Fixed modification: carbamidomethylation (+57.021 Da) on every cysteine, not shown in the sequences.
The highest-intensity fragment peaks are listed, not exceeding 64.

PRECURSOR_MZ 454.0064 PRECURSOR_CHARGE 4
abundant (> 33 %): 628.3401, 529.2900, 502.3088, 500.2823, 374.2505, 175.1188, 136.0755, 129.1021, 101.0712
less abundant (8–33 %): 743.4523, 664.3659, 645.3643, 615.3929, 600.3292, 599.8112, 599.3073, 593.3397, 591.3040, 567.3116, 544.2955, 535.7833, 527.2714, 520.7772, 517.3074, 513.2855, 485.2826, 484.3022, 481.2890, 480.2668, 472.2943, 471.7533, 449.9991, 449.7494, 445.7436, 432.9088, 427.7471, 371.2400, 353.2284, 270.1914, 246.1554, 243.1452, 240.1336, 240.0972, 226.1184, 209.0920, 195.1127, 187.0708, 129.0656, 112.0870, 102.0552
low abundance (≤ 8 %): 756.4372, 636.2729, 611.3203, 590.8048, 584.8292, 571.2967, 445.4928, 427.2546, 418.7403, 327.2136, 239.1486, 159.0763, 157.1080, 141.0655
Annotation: 175.1188 [y1]; 246.1554 [y2]; 374.2505 [y3]; 502.3088 [y4]; 615.3929 [y5]; 743.4523 [y6]; 529.2900 [y9++]; 593.3397 [y10++]; 270.1914 [b2]; 371.2400 [b3]; 500.2823 [b4]; 628.3401 [b5]; 756.4372 [b6]; 471.7533 [b8++]; 535.7833 [b9++]; 599.8112 [b10++]; 157.1080 [y1-H2O]; 484.3022 [y4-H2O]; 485.2826 [y4-NH3]; 243.1452 [y4-NH3++]; 427.7471 [y7-NH3++]; 520.7772 [y9-NH3++]; 584.8292 [y10-NH3++]; 353.2284 [b3-H2O]; 611.3203 [b5-NH3]; 527.2714 [b9-NH3++]; 590.8048 [b10-H2O++]; 591.3040 [b10-NH3++]; 449.7494 [prec-NH3++++]; 159.0763 [internal GE-CO]; 187.0708 [internal GE]; 101.0712 [imm Q]; 102.0552 [imm E]; 112.0870 [imm R-NH3]; 449.9991 [prec-NH3++++ 13C]
Candidates: {"RLTEQKGEQQIQKAR": "secure, 99%"}
Intensity explained: 61%
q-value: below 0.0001
Source protein: FACT complex subunit SPT16 (SUPT16H, Q9Y5B9)
Residues: 492-506
Measured neutral mass: 1811.996 Da

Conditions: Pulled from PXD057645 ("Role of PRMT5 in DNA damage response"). Species of origin: Homo sapiens. Sample details: treatment: untreated. Enzymatic digestion was performed using trypsin. Instrument and fragmentation method: Orbitrap Exploris 240, HCD.